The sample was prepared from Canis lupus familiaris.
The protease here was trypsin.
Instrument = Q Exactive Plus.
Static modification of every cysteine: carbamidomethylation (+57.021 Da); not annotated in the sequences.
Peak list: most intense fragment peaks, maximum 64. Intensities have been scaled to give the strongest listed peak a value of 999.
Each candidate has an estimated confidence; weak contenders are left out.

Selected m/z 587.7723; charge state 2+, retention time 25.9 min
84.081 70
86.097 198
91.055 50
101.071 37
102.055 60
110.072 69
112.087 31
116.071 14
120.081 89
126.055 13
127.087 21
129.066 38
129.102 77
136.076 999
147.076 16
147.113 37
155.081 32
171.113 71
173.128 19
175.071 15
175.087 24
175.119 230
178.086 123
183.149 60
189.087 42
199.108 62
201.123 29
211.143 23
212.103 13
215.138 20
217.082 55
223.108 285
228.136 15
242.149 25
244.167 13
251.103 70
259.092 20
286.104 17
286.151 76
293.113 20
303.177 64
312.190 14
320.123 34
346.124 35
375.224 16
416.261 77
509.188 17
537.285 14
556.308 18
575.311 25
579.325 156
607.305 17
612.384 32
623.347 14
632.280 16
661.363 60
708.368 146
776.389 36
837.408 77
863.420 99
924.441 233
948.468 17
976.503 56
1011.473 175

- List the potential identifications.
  {"YSSEEYLQR": "99%"}

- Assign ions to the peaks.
  y1+ 175.119, y2+ 303.177, y3+ 416.261, y4+ 579.325, y5+ 708.368, y6+ 837.408, y7+ 924.441, y8+ 1011.473, b2+ 251.103, y2-NH3+ 286.151, b3-H2O+ 320.123, a2+ 223.108, internal-SS-CO 147.076, internal-SS 175.071, internal-SE-CO 189.087, internal-SE 217.082, internal-LQ 242.149, internal-EE 259.092, internal-EY 293.113, internal-SEE 346.124, internal-SEEY 509.188, imm L/I 86.097, imm Q 101.071, imm E 102.055, imm R-NH3 112.087, imm Y 136.076

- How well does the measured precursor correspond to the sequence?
  The error is -0.1 ppm relative to the theoretical m/z of 587.7724.